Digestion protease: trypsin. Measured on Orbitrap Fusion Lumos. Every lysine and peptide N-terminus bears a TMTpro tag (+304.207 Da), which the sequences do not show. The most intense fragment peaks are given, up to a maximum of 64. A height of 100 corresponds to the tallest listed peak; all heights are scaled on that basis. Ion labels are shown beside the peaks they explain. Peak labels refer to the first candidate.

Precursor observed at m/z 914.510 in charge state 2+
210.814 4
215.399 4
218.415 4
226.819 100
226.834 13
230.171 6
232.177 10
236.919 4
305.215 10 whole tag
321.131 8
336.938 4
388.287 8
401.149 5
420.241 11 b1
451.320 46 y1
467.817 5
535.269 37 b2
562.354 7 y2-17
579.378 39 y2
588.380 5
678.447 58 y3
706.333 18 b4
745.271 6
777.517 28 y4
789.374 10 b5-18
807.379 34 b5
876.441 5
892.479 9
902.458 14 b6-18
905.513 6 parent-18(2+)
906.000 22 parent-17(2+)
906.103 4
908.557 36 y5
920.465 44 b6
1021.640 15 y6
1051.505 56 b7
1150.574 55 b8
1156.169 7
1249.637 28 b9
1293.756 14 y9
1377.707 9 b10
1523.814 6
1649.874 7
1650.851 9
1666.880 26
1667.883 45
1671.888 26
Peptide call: DDGNTIMVVQK (confidence 0.99)
PTMs: only the fixed ones; Molecular formula: C66[13C]14H136N16[15N]4O25S; Backbone bonds with an ion: 9 of 10